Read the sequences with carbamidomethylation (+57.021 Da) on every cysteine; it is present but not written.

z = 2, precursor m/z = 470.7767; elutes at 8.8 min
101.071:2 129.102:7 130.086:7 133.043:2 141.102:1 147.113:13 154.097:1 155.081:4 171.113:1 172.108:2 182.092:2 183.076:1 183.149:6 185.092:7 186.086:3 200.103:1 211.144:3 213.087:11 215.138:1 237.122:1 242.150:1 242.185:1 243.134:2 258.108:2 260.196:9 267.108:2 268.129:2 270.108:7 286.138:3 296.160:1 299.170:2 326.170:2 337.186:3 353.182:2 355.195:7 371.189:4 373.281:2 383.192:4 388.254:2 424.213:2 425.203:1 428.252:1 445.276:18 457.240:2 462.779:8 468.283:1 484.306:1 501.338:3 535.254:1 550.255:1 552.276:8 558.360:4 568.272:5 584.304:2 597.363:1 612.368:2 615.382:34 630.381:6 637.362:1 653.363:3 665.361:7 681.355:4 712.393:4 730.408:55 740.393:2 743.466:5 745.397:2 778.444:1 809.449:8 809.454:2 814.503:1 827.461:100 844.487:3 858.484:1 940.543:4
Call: LPDGIGQLK
Assignment confidence: near certain, 99%
Close rivals: none
Mods: none
Elemental formula: C42H73N11O13
Precursor error: -0.1 ppm
Bonds covered: 8 of 8
Precursor neutral mass: 939.539 Da
Order taken from the database: none
Peak labels:
101.071  imm. Q
129.102  y1-H2O
130.086  y1-NH3
147.113  y1
171.113  int. GI
183.149  a2
185.092  int. PD-CO
186.086  int. GQ
211.144  b2
213.087  int. PD
242.150  int. QL
242.185  y2-H2O
260.196  y2
270.108  int. PDG
286.138  int. DGI
299.170  int. IGQ
326.170  b3
355.195  a4
383.192  b4
388.254  y3
428.252  y4-NH3
445.276  y4
558.360  y5
568.272  int. PDGIGQ
615.382  y6
653.363  a7
681.355  b7
712.393  y7-H2O
730.408  y7
809.454  y8-H2O
827.461  y8
940.543  precursor

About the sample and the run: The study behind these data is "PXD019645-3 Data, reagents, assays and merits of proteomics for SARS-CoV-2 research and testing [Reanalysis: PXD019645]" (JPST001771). The sample: material: cells. Proteins were cut into peptides with trypsin. What were the spectra measured on? Orbitrap Fusion Lumos.